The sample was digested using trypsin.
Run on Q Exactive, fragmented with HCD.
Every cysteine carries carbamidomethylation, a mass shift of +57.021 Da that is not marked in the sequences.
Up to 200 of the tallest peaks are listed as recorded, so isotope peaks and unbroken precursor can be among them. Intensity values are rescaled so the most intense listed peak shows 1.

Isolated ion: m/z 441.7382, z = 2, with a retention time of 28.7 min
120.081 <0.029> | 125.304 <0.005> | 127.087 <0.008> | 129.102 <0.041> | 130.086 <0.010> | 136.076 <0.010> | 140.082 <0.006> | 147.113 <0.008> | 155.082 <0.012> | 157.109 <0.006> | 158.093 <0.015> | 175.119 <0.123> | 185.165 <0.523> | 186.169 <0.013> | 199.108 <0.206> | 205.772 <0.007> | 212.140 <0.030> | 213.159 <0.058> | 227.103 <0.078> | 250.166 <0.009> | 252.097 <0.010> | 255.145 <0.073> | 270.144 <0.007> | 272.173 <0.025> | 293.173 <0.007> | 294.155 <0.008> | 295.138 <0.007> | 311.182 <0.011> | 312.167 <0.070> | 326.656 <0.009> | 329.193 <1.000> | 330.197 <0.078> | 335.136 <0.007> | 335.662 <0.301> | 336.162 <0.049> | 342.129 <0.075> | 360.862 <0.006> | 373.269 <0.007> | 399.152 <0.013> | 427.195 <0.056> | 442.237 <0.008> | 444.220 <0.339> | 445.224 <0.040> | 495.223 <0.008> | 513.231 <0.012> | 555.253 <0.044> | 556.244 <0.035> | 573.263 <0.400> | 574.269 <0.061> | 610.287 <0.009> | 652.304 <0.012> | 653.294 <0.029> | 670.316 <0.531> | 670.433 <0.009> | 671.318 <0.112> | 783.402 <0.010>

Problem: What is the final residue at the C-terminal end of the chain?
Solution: It is arginine (R).

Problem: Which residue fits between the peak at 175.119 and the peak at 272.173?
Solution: Here the gap is 97.054, a match for proline (P) with its residue mass of 97.053.

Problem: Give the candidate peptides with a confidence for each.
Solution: VLPEDGPR
Chance of being right: 0.99

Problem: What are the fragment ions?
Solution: internal-GP-CO = 127.087, internal-GP = 155.082, y1-H2O = 157.109, y1-NH3 = 158.093, y1 = 175.119, a2 = 185.165, a2 isotope = 186.169, internal-PE-CO = 199.108, b2 = 213.159, internal-PE = 227.103, y2-NH3 = 255.145, y2 = 272.173, y3-H2O = 311.182, y3-NH3 = 312.167, y6-H2O++ = 326.656, y3 = 329.193, y3 isotope = 330.197, y6++ = 335.662, y6++ isotope = 336.162, internal-PED = 342.129, internal-PEDG = 399.152, y4-NH3 = 427.195, y4 = 444.220, y4 isotope = 445.224, y5-H2O = 555.253, y5 = 573.263, y5 isotope = 574.269, y6-H2O = 652.304, y6-NH3 = 653.294, y6 = 670.316, y6 isotope = 671.318, y7 = 783.402

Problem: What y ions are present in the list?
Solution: y1, y2, y3, y4, y5, y6 and y7.

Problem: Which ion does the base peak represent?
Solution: m/z 329.193 is due to y3, that is, the last 3 residues (GPR), charge 1+.

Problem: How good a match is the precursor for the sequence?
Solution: Against the calculated m/z of 441.7376, the error is +1.3 ppm.

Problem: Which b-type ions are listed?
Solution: b2.